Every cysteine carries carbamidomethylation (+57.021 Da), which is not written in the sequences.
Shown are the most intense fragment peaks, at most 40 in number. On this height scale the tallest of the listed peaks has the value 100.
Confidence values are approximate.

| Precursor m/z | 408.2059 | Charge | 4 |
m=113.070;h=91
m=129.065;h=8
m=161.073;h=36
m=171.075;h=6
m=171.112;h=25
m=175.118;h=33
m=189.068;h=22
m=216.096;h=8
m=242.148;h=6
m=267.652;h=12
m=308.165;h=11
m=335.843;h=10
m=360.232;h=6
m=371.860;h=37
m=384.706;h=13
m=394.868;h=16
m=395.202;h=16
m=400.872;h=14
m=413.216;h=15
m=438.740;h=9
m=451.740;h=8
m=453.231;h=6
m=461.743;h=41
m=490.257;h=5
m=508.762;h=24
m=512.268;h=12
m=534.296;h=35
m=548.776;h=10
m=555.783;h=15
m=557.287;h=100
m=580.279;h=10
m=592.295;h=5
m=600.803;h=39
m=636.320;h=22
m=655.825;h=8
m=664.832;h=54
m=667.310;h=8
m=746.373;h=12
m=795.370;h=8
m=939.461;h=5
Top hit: GMLGASPNRPDSSGKR
Probability: 99%
Other candidates: none found
Chemical formula: C65H112N24O23S | Error: -6.6 ppm | Intensity explained: 66% | Protein: Protein FAM219B (FAM219B, Q5XKK7) | Protein positions: 86-101 | Protein's organism: Homo sapiens | Measured neutral mass: 1628.794 Da
Fragment ions:
557.287,y10++
664.832,y13++
600.803,y11++
371.860,y10+++
161.073,a2
534.296,y5
175.118,y1
171.112,int LG
508.762,y9++
189.068,b2
636.320,y12++
400.872,y11+++
746.373,y7
267.652,y5++
548.776,y10-NH3++
580.279,int PNRPD
216.096,int GAS
655.825,y13-H2O++
667.310,int PNRPDS
129.065,int GA
451.740,y8++
360.232,y3
242.148,int LGA
592.295,y11-NH3++

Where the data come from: The sample originates from Homo sapiens. Peptides were produced with trypsin as the protease. Fragment ions were generated by HCD.